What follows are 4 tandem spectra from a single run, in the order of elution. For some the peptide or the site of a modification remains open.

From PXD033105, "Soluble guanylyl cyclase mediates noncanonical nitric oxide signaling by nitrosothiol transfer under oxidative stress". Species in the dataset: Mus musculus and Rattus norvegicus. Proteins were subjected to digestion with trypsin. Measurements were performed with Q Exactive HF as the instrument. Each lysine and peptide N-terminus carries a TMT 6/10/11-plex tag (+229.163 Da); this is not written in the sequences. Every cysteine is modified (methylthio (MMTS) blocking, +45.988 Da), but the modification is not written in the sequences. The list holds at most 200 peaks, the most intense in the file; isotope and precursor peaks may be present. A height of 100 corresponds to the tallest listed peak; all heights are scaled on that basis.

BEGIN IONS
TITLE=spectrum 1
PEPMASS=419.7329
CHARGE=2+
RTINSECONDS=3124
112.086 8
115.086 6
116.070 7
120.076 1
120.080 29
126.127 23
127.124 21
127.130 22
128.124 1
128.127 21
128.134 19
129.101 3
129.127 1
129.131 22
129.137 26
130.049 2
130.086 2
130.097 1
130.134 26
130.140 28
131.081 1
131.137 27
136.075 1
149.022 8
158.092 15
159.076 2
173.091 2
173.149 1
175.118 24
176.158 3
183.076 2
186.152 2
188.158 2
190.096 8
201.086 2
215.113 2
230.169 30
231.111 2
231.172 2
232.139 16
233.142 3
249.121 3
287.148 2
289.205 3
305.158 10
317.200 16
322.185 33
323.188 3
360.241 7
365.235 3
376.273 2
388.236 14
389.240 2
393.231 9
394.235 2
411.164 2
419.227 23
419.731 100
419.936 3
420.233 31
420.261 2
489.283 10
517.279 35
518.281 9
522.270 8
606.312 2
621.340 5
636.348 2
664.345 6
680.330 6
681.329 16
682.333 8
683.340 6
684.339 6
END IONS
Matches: no reliable match

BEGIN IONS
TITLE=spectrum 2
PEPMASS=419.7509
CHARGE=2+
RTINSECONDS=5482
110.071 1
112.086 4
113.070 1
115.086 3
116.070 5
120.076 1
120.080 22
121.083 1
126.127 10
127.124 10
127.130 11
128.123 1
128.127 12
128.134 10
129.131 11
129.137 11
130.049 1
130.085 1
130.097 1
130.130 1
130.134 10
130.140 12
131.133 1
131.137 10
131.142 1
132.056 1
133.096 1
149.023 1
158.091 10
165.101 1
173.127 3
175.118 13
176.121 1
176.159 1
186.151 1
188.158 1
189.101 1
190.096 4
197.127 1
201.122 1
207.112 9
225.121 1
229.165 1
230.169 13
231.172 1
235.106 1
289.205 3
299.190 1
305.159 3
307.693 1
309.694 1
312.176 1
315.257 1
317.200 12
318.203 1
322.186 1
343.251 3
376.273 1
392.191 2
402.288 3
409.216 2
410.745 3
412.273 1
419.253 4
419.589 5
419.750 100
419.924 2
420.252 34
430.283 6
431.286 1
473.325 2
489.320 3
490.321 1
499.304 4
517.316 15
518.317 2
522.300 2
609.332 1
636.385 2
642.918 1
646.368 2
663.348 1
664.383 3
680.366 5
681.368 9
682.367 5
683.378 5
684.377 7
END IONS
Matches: no confident match

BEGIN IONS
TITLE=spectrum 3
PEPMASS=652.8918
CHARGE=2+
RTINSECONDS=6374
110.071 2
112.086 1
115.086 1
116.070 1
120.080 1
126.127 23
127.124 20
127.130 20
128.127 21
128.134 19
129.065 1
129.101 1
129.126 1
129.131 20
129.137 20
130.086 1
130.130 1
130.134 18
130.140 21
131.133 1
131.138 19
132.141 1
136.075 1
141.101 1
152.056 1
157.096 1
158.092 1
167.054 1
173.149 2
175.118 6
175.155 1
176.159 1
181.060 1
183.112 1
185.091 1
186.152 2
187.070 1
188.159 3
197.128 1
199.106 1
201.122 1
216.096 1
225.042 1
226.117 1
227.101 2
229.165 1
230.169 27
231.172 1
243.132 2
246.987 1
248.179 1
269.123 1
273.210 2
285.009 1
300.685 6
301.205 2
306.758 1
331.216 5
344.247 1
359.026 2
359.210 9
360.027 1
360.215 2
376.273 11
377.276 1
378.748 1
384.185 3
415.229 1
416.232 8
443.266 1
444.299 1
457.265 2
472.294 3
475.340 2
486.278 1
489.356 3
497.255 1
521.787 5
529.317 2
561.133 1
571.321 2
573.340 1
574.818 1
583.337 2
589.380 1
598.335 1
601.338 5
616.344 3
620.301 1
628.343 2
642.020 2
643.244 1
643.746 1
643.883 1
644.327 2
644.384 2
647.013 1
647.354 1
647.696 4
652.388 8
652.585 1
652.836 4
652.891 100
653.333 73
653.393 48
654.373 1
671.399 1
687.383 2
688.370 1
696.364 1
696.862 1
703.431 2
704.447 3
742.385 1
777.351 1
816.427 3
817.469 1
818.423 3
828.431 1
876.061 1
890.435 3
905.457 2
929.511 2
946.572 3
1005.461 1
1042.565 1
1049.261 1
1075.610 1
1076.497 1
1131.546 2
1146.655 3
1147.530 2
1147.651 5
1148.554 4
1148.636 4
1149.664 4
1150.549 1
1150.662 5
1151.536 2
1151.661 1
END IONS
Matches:
* ELESQLK	25%
* ELESQIK	25%
* ELEQSIK	10%
Labelled peaks (first sequence): 652.891: precursor 2+; 653.393: precursor 2+ isotope; 230.169: cleaved tag; 126.127: reporter; 128.127: reporter; 130.140: reporter; 127.130: reporter; 129.137: reporter; 129.131: reporter; 127.124: reporter; 131.138: reporter; 128.134: reporter; 130.134: reporter; 376.273: y1; 359.210: b1; 331.216: a1; 601.338: b3; 704.447: y4; 946.572: y6; 816.427: b5; 472.294: b2; 489.356: y2; 644.384: precursor-NH3 2+; 929.511: b6; 360.215: b1 isotope; 573.340: a3; 643.883: precursor-H2O 2+; 688.370: b4; 444.299: a2; 131.133: reporter; 130.130: reporter; 231.172: cleaved tag isotope; 377.276: y1 isotope; 129.126: reporter; 132.141: reporter isotope

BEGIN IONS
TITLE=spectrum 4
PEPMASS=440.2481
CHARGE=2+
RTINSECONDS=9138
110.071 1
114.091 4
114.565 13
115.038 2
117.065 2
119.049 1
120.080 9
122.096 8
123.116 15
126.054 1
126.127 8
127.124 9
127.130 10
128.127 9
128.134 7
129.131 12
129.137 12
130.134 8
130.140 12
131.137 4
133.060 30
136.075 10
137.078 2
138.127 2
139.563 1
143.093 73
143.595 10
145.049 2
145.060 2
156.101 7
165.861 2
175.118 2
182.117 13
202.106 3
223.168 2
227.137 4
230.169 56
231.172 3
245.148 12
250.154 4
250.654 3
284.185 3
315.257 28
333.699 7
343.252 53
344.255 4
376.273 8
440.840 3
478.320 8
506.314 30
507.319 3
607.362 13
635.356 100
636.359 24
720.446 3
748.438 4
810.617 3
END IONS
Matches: unknown